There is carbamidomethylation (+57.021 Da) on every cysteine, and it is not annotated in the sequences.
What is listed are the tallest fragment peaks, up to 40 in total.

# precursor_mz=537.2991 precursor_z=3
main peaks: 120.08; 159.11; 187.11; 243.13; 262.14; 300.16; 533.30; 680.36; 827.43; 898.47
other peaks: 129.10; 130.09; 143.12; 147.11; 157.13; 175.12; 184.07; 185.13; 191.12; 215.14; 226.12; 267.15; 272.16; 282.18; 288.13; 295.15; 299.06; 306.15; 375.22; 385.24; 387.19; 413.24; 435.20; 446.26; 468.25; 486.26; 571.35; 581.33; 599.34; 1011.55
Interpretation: SVLEGIIAFFSALDK 0.99
Modifications: none | Chemical formula: C76H120N16O22 | Theoretical neutral mass: 1608.8763 Da | Precursor mass error: -0.5 ppm | Intensity explained: 91% | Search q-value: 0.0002 | Protein: Fanconi anemia group I protein (FANCI, Q9NVI1) | Neutral mass: 1608.875 Da | Order taken from the database: S1-V2, L3-G5
Fragment annotation:
imm(F): 120.08
y1-H2O: 129.10
y1-NH3: 130.09
y1: 147.11
int IA-CO: 157.13
a2: 159.11
int IA: 185.13
b2: 187.11
int LE-CO: 215.14
int LE: 243.13
y2: 262.14
y5++: 267.15
int SAL: 272.16
b3-H2O: 282.18
int FSA-H2O: 288.13
int FF: 295.15
int LEG: 300.16
int FSA: 306.15
y3: 375.22
int SALD: 387.19
int LEGI: 413.24
y4: 446.26
b5-H2O: 468.25
b5: 486.26
y5: 533.30
a6: 571.35
b6-H2O: 581.33
b6: 599.34
y6: 680.36
y7: 827.43
y8: 898.47
y9: 1011.55

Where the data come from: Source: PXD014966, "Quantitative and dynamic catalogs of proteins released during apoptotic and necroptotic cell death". Sample: Homo sapiens. Recorded for this sample: time: 1 h; method: label-free. Protein cleavage by trypsin. Fragmentation = HCD.